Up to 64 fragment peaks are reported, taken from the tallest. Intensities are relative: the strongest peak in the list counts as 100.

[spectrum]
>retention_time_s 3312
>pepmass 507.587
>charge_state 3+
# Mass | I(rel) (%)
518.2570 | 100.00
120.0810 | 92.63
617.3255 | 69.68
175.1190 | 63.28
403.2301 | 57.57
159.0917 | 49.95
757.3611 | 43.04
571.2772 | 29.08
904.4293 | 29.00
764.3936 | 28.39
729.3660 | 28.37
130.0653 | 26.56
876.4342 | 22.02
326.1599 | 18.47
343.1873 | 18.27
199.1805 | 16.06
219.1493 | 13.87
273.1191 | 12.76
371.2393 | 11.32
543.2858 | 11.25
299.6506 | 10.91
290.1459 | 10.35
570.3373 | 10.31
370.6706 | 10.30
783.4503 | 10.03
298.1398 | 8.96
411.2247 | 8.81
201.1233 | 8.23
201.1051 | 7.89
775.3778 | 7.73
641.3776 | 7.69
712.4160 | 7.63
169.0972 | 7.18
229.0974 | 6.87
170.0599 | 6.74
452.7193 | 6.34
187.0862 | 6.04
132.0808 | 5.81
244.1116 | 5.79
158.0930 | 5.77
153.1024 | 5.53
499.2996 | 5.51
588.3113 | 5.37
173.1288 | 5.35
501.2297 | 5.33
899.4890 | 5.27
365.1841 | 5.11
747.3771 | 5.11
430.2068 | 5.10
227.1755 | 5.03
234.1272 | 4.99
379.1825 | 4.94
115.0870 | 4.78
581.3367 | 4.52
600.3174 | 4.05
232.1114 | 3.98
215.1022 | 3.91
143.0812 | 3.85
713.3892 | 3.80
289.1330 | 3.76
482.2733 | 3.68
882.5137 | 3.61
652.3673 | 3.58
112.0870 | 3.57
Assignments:
  175.12 y1+
  290.15 y2+
  403.23 y3+
  518.26 y4+
  617.33 y5+
  764.39 y6+
  343.19 b2+
  571.28 b4+
  757.36 b5+
  379.18 b5++
  904.43 b6+
  452.72 b6++
  158.09 y1-NH3+
  273.12 y2-NH3+
  501.23 y4-NH3+
  326.16 b2-NH3+
  370.67 b5-NH3++
  543.29 a4+
  729.37 a5+
  876.43 a6+
  215.10 int(VD)
  112.09 Imm-R-NH3
  120.08 Imm-F
  159.09 Imm-W
Leading candidate: WRPMWFVDIDR (99%)
Theoretical neutral mass: 1519.7394 Da
Matched intensity: 72%
Bonds covered: 8 of 10
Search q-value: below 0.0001
Protein: Aminoglycoside phosphotransferase domain-containing protein (FRAAL0871, Q0RSC5)
Measured neutral mass: 1519.739 Da
Order not fixed by the main ion series: W1-R2, P3-M4

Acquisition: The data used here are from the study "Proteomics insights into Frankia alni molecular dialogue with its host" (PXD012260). Organism of origin: Frankia alni ACN14a. Experimental condition: strain: ACN14a. Digested with trypsin. Instrument of acquisition: Q Exactive.